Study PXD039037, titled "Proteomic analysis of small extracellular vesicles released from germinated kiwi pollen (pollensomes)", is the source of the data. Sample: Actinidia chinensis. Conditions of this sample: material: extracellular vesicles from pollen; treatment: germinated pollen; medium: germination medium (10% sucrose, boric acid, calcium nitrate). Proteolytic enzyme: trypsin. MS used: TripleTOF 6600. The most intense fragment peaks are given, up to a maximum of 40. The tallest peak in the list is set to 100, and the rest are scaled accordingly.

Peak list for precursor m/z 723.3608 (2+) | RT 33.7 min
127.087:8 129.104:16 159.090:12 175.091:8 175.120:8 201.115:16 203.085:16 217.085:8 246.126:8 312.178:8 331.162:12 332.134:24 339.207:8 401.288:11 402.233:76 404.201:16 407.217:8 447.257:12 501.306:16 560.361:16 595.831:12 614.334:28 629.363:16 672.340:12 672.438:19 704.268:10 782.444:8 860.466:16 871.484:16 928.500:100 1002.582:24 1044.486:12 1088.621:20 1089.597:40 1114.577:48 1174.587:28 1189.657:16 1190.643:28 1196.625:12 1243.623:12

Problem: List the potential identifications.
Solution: AMEWGELQVPSAK
Assignment confidence: very strong

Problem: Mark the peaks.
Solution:
- immonium W, 159.090
- a2, 175.091
- b2, 203.085
- b3, 332.134
- y4, 402.233
- y5, 501.306
- y6, 629.363
- b6, 704.268
- y8, 871.484
- y9, 928.500
- b9, 1044.486
- y10, 1114.577
- y11, 1243.623

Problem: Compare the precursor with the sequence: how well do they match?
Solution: The deviation from the calculated m/z of 723.3583 is +3.5 ppm.

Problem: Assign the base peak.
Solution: It is y9 at m/z 928.500: the last 9 residues (GELQVPSAK), charge 1+.

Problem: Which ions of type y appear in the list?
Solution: y4, y5, y6, y8, y9, y10 and y11.

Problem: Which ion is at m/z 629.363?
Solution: For m/z 629.363, the assignment is y6: the last 6 residues (QVPSAK), charge 1+.